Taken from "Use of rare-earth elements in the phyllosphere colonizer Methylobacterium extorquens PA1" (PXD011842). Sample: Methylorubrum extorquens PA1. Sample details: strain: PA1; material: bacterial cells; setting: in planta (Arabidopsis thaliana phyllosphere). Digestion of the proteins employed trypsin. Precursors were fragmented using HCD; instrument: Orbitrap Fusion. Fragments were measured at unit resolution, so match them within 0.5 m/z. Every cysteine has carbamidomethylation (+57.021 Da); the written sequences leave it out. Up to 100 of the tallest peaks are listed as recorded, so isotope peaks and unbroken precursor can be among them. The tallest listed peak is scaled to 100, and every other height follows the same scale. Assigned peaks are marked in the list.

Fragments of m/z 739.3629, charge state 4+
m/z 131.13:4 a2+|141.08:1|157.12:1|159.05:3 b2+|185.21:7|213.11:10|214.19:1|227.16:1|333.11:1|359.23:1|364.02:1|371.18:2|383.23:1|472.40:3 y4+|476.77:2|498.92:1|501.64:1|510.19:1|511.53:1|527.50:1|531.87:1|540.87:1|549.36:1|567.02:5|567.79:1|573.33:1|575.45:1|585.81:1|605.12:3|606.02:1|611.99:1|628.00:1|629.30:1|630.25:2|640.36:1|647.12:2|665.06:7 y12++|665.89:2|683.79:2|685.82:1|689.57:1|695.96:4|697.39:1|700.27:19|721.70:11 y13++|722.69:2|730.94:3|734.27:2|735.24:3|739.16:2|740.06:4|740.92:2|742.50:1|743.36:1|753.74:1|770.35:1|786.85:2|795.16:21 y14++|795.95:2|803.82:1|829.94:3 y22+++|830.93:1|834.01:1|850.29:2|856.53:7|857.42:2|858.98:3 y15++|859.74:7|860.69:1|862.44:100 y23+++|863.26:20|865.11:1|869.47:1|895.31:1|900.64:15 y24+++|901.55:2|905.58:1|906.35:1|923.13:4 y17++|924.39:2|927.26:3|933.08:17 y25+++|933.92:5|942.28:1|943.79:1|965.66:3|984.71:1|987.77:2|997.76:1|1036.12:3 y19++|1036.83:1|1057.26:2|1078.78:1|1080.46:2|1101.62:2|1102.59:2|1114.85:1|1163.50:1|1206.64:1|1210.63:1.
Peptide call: ASPDPERMPEGAQFIARPCAGEDILAR (99%)
Mods: only the fixed ones
Elemental formula: C125H200N38O41S2
Theoretical neutral mass: 2953.4175 Da
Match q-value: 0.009
Protein: Response regulator (BK022_14605, A0A1S1P836)